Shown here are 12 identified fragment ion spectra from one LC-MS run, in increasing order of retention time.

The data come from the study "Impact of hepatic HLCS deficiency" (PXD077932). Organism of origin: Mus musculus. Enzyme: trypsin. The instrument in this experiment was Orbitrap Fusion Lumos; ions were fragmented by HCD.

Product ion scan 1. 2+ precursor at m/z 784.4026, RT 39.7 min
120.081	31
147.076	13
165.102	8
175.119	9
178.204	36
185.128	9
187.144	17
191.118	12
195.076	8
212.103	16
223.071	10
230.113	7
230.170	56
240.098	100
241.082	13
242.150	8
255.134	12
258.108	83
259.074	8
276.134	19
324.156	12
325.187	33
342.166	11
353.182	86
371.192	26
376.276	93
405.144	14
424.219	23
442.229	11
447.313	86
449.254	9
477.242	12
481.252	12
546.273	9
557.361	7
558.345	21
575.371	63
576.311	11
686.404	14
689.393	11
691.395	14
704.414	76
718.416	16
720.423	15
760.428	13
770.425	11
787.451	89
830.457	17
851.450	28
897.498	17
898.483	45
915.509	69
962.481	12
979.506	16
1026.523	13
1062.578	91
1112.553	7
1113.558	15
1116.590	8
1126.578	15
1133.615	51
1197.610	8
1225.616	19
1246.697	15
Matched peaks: 376.276 [y1 +K(+229.16)], 447.313 [y2 +A], 575.371 [y3 +Q], 704.414 [y4 +E], 851.450 [y5 +M(+15.99)], 979.506 [y6 +Q], 1126.578 [y7 +F], 1197.610 [y8 +A], 258.108 [b2 +EQ], 371.192 [b3 +L], 442.229 [b4 +A], 557.361 [y3-H2O], 558.345 [y3-NH3], 686.404 [y4-H2O], 787.451 [y5-CH4SO], 915.509 [y6-CH4SO], 962.481 [y6-NH3], 481.252 [y6-H2O++], 1062.578 [y7-CH4SO], 1133.615 [y8-CH4SO], 1246.697 [y9-CH4SO], 240.098 [b2-H2O], 241.082 [b2-NH3], 353.182 [b3-H2O], 424.219 [b4-H2O], 230.113 [a2], 185.128 [internal LA], 242.150 [internal QL], 276.134 [internal FQ], 405.144 [internal QM(+15.99)E], 120.081 [immonium F], 230.170 [cleaved tag]
Candidate peptides:
1) EQLAFQM(+15.99)EQAK(+229.16) (almost certain)

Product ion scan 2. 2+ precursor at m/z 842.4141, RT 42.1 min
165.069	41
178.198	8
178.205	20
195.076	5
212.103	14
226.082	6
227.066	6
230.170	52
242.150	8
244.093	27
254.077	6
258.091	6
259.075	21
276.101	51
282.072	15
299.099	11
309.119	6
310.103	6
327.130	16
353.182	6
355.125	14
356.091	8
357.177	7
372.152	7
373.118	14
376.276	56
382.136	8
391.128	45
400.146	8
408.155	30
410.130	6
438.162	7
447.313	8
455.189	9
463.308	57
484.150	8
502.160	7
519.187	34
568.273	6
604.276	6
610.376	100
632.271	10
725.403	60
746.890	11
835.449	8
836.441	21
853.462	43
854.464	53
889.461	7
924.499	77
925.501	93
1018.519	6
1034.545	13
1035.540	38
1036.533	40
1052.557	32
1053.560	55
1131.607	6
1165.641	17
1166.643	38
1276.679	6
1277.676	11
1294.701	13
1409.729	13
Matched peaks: 376.276 [y1 +K(+229.16)], 463.308 [y2 +S], 610.376 [y3 +F], 725.403 [y4 +D], 853.462 [y5 +Q], 924.499 [y6 +A], 1052.557 [y7 +Q], 1165.641 [y8 +L], 276.101 [b2 +M(+15.99)Q], 391.128 [b3 +D], 519.187 [b4 +Q], 632.271 [b5 +L], 835.449 [y5-H2O], 836.441 [y5-NH3], 1034.545 [y7-H2O], 1035.540 [y7-NH3], 1276.679 [y9-NH3], 212.103 [b2-CH4SO], 258.091 [b2-H2O], 259.075 [b2-NH3], 327.130 [b3-CH4SO], 373.118 [b3-H2O], 455.189 [b4-CH4SO], 502.160 [b4-NH3], 568.273 [b5-CH4SO], 604.276 [a5], 242.150 [internal QL], 244.093 [internal QD], 357.177 [internal DQL], 372.152 [internal QDQ], 230.170 [cleaved tag]
Candidate peptides:
1) M(+15.99)QDQLQAQDFSK(+229.16) (almost certain)

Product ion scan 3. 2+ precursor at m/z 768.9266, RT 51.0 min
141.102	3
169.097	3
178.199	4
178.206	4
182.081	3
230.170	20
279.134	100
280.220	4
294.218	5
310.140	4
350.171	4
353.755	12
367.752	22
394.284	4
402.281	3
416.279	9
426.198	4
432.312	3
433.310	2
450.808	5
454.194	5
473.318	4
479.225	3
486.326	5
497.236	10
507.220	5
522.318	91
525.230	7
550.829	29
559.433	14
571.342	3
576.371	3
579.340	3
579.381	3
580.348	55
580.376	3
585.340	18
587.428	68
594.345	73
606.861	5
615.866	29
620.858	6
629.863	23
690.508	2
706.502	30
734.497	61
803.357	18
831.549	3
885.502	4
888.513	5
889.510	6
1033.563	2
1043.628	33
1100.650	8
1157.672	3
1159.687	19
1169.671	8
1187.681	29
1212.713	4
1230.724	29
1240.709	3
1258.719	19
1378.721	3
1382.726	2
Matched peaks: 182.081 [y1 +Y], 279.134 [y2 +P], 350.171 [y3 +A], 803.357 [y8], 587.428 [b1 +(+229.16)-K(+229.16)], 734.497 [b2 +F], 831.549 [b3 +P], 1043.628 [b5 +PD], 522.318 [b5++], 1100.650 [b6 +G], 550.829 [b6++], 1187.681 [b7 +S], 594.345 [b7++], 1258.719 [b8 +A], 629.863 [b8++], 1169.671 [b7-H2O], 585.340 [b7-H2O++], 1240.709 [b8-H2O], 620.858 [b8-H2O++], 559.433 [a1], 706.502 [a2], 1159.687 [a7], 1230.724 [a8], 141.102 [internal AP-CO], 169.097 [internal AP], 310.140 [internal PPD], 454.194 [internal PPDGS], 525.230 [internal PPDGSA], 230.170 [cleaved tag]
Candidate peptides:
1) (+229.16)-K(+229.16)FPPDGSAPY (almost certain)

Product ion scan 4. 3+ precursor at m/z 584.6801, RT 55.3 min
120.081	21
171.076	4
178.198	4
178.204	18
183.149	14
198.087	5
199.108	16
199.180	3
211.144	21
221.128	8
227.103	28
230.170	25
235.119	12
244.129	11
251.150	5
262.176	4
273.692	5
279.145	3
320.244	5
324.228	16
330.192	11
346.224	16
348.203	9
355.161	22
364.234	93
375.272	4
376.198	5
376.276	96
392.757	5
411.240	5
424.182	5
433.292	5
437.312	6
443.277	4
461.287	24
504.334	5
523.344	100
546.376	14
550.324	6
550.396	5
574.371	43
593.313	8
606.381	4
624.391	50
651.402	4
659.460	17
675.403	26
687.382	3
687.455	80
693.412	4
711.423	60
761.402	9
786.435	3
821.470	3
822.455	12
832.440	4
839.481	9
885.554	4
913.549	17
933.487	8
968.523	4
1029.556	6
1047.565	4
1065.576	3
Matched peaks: 376.276 [y1 +K(+229.16)], 523.344 [y2 +F], 262.176 [y2++], 624.391 [y3 +T], 711.423 [y4 +S], 839.481 [y5 +Q], 968.523 [y6 +E], 1065.576 [y7 +P], 364.234 [b3 +LLH], 461.287 [b4 +P], 574.371 [b5 +I], 687.455 [b6 +I], 392.757 [b7++ +P], 913.549 [b8 +E], 606.381 [y3-H2O], 693.412 [y4-H2O], 821.470 [y5-H2O], 822.455 [y5-NH3], 411.240 [y5-H2O++], 1047.565 [y7-H2O], 346.224 [b3-H2O], 443.277 [b4-H2O], 199.180 [a2], 433.292 [a4], 546.376 [a5], 659.460 [a6], 885.554 [a8], 183.149 [internal PI-CO], 199.108 [internal PE-CO], 211.144 [internal PI], 227.103 [internal PE], 235.119 [internal HP], 251.150 [internal LH], 324.228 [internal PII], 348.203 [internal LHP], 355.161 [internal PEQ], 550.324 [internal PIIPE], 120.081 [immonium F], 230.170 [cleaved tag]
Candidate peptides:
1) LLHPIIPEQSTFK(+229.16) (almost certain)

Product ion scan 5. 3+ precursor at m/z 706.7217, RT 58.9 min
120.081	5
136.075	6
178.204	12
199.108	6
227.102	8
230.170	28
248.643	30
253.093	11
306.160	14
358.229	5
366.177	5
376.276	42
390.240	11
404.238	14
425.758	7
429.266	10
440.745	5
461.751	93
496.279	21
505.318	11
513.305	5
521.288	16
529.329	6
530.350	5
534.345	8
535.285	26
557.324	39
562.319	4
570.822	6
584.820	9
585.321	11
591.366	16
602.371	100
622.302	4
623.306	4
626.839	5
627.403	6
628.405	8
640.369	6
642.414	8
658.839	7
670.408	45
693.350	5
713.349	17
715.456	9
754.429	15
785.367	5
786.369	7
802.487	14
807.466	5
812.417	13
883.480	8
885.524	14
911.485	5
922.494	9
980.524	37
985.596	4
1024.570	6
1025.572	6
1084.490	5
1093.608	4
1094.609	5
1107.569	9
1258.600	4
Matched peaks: 376.276 [y1 +K(+229.16)], 505.318 [y2 +E], 602.371 [y3 +P], 715.456 [y4 +L], 802.487 [y5 +S], 358.229 [b1 +(+229.16)-Q], 429.266 [b2 +A], 557.324 [b3 +Q], 670.408 [b4 +L], 807.466 [b5 +H], 404.238 [b5++], 922.494 [b6 +D], 461.751 [b6++], 535.285 [b7++ +F], 584.820 [b8++ +V], 885.524 [y6-CH4SO], 529.329 [a3], 642.414 [a4], 199.108 [internal PE-CO], 227.102 [internal PE], 253.093 [internal HD], 366.177 [internal LHD], 120.081 [immonium F], 230.170 [cleaved tag], 585.321 [b8++ 13C]
Candidate peptides:
1) (+229.16)-QAQLHDFVM(+15.99)SLPEK(+229.16) selected as M+1 (almost certain)

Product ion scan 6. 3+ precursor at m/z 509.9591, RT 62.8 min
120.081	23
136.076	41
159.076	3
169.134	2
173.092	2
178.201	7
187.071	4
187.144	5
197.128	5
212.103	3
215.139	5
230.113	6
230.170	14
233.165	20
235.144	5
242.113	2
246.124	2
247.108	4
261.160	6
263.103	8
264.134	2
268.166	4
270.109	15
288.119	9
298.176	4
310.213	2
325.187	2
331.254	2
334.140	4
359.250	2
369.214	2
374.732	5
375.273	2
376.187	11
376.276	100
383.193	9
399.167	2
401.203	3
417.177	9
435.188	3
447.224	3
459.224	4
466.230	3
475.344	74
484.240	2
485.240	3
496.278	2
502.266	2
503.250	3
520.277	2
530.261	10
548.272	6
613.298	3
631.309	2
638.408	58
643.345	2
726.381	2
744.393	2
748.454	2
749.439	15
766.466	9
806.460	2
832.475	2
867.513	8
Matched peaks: 376.276 [y1 +K(+229.16)], 475.344 [y2 +V], 638.408 [y3 +Y], 766.466 [y4 +Q], 867.513 [y5 +T], 261.160 [b2 +LF], 376.187 [b3 +D], 447.224 [b4 +A], 548.272 [b5 +T], 359.250 [y1-NH3], 748.454 [y4-H2O], 749.439 [y4-NH3], 530.261 [b5-H2O], 643.345 [b6-H2O], 744.393 [b7-H2O], 233.165 [a2], 520.277 [a5], 159.076 [internal DA-CO], 173.092 [internal AT], 187.071 [internal DA], 187.144 [internal TL-CO], 197.128 [internal TL-H2O], 212.103 [internal TQ-H2O], 215.139 [internal TL], 230.113 [internal TQ], 263.103 [internal FD], 270.109 [internal DAT-H2O], 288.119 [internal DAT], 334.140 [internal FDA], 401.203 [internal DATL], 435.188 [internal FDAT], 120.081 [immonium F], 136.076 [immonium Y], 230.170 [cleaved tag]
Candidate peptides:
1) LFDATLTQYVK(+229.16) (almost certain)

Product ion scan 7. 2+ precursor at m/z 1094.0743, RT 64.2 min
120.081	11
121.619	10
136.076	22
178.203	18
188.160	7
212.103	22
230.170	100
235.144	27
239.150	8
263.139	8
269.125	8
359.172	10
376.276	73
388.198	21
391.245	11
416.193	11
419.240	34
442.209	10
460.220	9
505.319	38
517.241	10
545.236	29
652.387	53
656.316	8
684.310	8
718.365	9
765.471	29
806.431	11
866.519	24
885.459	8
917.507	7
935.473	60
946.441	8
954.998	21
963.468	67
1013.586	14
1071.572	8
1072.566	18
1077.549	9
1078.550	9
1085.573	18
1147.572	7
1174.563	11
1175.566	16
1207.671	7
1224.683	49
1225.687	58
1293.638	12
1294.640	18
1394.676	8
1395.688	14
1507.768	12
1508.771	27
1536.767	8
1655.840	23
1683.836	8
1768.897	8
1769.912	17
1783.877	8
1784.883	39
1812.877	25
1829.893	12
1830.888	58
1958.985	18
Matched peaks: 376.276 [y1 +K(+229.16)], 505.319 [y2 +E], 652.387 [y3 +F], 765.471 [y4 +L], 866.519 [y5 +T], 1013.586 [y6 +F], 1224.683 [y8 +PN], 1768.897 [y14], 263.139 [b2 +YV], 419.240 [b3 +R], 963.468 [b9], 1174.563 [b11 +PN], 946.441 [b9-NH3], 235.144 [a2], 391.245 [a3], 935.473 [a9], 1085.573 [precursor-NH3++], 212.103 [internal PGG], 269.125 [internal PGGG], 359.172 [internal PNF], 416.193 [internal PGGGF], 460.220 [internal PNFT], 545.236 [internal PGGGFE], 120.081 [immonium F], 136.076 [immonium Y], 230.170 [cleaved tag], 1175.566 [b11 13C], 1225.687 [y8 13C], 1769.912 [y14 13C]
Candidate peptides:
1) YVRPGGGFEPNFTLFEK(+229.16) (almost certain)

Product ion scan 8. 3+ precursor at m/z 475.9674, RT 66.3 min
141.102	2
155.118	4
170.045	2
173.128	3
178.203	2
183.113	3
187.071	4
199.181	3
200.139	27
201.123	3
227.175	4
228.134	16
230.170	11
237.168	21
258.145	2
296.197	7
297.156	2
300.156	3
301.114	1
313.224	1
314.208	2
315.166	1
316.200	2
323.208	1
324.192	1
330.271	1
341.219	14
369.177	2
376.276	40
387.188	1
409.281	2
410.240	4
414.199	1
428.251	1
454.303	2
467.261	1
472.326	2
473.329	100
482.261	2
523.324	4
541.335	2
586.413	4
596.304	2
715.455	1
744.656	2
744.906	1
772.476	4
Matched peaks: 376.276 [y1 +K(+229.16)], 473.329 [y2 +P], 237.168 [y2++], 586.413 [y3 +L], 715.455 [y4 +E], 772.476 [y5 +G], 228.134 [b2 +NI], 341.219 [b3 +L], 454.303 [b4 +L], 541.335 [b5 +S], 323.208 [b3-H2O], 324.192 [b3-NH3], 523.324 [b5-H2O], 200.139 [a2], 313.224 [a3], 173.128 [internal LS-CO], 183.113 [internal LS-H2O], 187.071 [internal GE], 199.181 [internal IL-CO], 201.123 [internal LS], 227.175 [internal IL], 258.145 [internal SIG], 296.197 [internal LLS-H2O], 300.156 [internal IGE], 314.208 [internal LLS], 387.188 [internal SIGE], 230.170 [cleaved tag]
Candidate peptides:
1) NILLSIGELPK(+229.16) (almost certain)

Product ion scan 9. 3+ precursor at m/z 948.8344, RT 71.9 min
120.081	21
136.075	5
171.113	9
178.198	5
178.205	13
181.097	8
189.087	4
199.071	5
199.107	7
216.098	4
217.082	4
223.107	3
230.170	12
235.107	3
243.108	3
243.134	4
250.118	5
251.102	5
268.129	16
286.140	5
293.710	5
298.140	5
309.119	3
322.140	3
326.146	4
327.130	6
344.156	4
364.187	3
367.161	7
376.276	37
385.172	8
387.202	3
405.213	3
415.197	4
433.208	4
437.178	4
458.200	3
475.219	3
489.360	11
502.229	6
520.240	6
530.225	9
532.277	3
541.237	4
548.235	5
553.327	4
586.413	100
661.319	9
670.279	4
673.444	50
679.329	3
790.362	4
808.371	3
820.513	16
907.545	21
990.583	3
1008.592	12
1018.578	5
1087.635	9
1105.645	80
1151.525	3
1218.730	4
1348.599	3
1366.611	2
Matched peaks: 376.276 [y1 +K(+229.16)], 489.360 [y2 +L], 586.413 [y3 +P], 293.710 [y3++], 673.444 [y4 +S], 820.513 [y5 +F], 907.545 [y6 +S], 1008.592 [y7 +T], 1105.645 [y8 +P], 553.327 [y8++], 1218.730 [y9 +I], 217.082 [b2 +ES], 679.329 [b6], 808.371 [b7 +E], 1151.525 [b10 +SQQ], 1366.611 [b12 +NT], 990.583 [y7-H2O], 1087.635 [y8-H2O], 199.071 [b2-H2O], 298.140 [b3-H2O], 385.172 [b4-H2O], 548.235 [b5-H2O], 661.319 [b6-H2O], 790.362 [b7-H2O], 1348.599 [b12-H2O], 189.087 [a2], 171.113 [internal PT-CO], 181.097 [internal PT-H2O], 199.107 [internal PT], 216.098 [internal SQ], 223.107 [internal SY-CO], 235.107 [internal SF], 243.108 [internal QN], 243.134 [internal LE], 251.102 [internal SY], 268.129 [internal PTS-H2O], 286.140 [internal PTS], 322.140 [internal SFS], 326.146 [internal SQQ-H2O], 344.156 [internal SQQ], 364.187 [internal SYL], 433.208 [internal PTSF], 458.200 [internal SQQN], 520.240 [internal PTSFS], 120.081 [immonium F], 136.075 [immonium Y], 230.170 [cleaved tag]
Candidate peptides:
1) ESVSYLESQQNTFLIPTSFSPLK(+229.16) (almost certain)

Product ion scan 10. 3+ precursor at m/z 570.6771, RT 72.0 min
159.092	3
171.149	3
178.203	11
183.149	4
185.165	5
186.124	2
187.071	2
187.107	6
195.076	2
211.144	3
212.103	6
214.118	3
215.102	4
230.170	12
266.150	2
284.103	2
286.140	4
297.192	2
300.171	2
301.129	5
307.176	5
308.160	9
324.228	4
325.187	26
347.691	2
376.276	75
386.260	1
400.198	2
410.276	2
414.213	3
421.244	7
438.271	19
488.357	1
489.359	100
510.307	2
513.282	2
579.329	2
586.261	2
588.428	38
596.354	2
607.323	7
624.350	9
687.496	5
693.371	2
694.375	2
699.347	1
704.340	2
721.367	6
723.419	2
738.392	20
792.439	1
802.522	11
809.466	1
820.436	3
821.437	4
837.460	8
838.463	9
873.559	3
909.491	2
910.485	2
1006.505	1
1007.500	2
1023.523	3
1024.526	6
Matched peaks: 376.276 [y1 +K(+229.16)], 489.359 [y2 +I], 588.428 [y3 +V], 687.496 [y4 +V], 802.522 [y5 +D], 873.559 [y6 +A], 212.103 [b2 +NP], 325.187 [b3 +I], 438.271 [b4 +L], 624.350 [b5 +W], 738.392 [b6 +N], 837.460 [b7 +V], 1023.523 [b9 +AD], 195.076 [b2-NH3], 307.176 [b3-H2O], 308.160 [b3-NH3], 421.244 [b4-NH3], 607.323 [b5-NH3], 721.367 [b6-NH3], 820.436 [b7-NH3], 1006.505 [b9-NH3], 297.192 [a3], 410.276 [a4], 596.354 [a5], 809.466 [a7], 183.149 [internal PI-CO], 186.124 [internal NV-CO], 187.071 [internal AD], 187.107 [internal DV-CO], 211.144 [internal PI], 214.118 [internal NV], 215.102 [internal DV], 286.140 [internal VAD], 300.171 [internal LW], 301.129 [internal WN], 324.228 [internal PIL], 400.198 [internal WNV], 414.213 [internal LWN], 510.307 [internal PILW], 513.282 [internal LWNV], 723.419 [internal PILWNV], 159.092 [immonium W], 230.170 [cleaved tag], 838.463 [b7 13C], 1007.500 [b9-NH3 13C]
Candidate peptides:
1) NPILWNVADVVIK(+229.16) (almost certain)

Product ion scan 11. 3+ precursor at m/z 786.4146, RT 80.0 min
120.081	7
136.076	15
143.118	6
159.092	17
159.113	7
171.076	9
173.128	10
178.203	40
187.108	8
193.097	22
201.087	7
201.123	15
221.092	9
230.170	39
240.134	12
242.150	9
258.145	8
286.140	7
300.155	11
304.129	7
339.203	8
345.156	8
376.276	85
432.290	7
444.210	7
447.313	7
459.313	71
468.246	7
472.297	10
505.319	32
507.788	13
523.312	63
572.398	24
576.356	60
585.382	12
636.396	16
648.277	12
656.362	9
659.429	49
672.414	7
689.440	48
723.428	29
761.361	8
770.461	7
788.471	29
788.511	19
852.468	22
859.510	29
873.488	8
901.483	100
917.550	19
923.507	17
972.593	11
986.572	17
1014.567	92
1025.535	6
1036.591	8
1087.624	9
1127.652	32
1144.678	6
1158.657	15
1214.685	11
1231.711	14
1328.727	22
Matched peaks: 376.276 [y1 +K(+229.16)], 523.312 [y2 +M(+15.99)], 636.396 [y3 +I], 723.428 [y4 +S], 852.468 [y5 +E], 923.507 [y6 +A], 1036.591 [y7 +L], 221.092 [b2 +GY], 459.313 [y2-CH4SO], 572.398 [y3-CH4SO], 659.429 [y4-CH4SO], 788.471 [y5-CH4SO], 859.510 [y6-CH4SO], 972.593 [y7-CH4SO], 1087.624 [y8-CH4SO], 1158.657 [y9-CH4SO], 873.488 [y15-NH3++], 304.129 [b3-H2O], 648.277 [b6-H2O], 761.361 [b7-H2O], 193.097 [a2], 240.134 [internal GLS-H2O], 242.150 [internal AIG], 258.145 [internal GLS], 286.140 [internal VAD], 300.155 [internal ADL], 345.156 [internal SWA], 136.076 [immonium Y], 159.092 [immonium W], 230.170 [cleaved tag]
Candidate peptides:
1) GYTSWAIGLSVADLAESIM(+15.99)K(+229.16) (highly likely)

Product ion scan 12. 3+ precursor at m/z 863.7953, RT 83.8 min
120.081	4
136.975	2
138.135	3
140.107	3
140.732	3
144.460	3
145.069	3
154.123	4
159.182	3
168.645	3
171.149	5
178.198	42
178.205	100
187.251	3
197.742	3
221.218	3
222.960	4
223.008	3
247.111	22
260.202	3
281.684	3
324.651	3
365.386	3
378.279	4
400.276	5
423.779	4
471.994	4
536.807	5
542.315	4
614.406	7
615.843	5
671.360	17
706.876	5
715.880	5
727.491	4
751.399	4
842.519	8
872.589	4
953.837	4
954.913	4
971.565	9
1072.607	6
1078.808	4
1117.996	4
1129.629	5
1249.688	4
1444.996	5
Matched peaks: 247.111 [y2 +PM], 400.276 [b2 +(+229.16)-AV], 614.406 [b4 +LT], 727.491 [b5 +I], 842.519 [b6 +D], 971.565 [b7 +E], 1072.607 [b8 +T], 1129.629 [b9 +G]
Candidate peptides:
1) (+229.16)-AVLTIDETGTEAAAVTVLQMVPM (highly likely)